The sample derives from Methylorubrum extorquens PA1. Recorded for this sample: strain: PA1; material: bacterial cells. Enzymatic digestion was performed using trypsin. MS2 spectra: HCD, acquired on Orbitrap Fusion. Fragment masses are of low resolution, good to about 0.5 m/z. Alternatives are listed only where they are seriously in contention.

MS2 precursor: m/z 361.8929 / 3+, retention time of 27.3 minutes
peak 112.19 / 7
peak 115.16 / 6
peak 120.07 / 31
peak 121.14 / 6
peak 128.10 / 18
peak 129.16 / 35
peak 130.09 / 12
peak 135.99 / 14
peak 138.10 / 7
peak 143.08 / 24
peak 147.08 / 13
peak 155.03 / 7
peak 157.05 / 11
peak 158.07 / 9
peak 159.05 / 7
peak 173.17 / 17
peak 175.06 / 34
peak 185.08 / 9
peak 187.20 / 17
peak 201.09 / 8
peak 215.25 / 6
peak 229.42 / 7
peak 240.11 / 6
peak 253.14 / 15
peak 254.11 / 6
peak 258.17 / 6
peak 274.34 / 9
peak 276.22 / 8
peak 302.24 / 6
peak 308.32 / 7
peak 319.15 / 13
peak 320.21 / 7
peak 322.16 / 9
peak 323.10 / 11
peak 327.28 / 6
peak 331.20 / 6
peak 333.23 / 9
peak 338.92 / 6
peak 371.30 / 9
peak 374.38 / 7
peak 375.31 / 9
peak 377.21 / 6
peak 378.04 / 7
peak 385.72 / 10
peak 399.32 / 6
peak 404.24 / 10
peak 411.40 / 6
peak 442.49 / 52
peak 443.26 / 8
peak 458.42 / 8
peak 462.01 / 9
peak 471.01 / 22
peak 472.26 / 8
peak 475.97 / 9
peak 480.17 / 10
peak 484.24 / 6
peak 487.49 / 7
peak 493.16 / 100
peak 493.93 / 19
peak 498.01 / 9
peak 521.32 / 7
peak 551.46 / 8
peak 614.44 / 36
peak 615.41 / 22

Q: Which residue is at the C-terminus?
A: R (arginine).

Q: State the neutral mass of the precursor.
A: With 1.00728 as the proton mass, (m/z − 1.00728) × 3 = 1082.657 Da.

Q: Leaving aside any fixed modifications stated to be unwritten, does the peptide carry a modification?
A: The answer is no.

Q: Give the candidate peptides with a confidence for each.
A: VTIRPIAGTR (confidence 0.99)

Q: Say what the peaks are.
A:
- y1+, 175.06
- y2+, 276.22
- y3+, 333.23
- y4+, 404.24
- y6+, 614.44
- y7++, 385.72
- y8++, 442.49
- y9++, 493.16
- b2+, 201.09
- y2-H2O+, 258.17
- a2+, 173.17

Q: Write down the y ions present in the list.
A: y1, y2, y3, y4, y6, y7, y8 and y9.

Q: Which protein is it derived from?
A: Anthranilate synthase component 1 (trpE, A0AAX3WET3), residues 309 to 318.

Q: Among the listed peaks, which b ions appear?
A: b2.

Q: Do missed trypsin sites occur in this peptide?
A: Zero.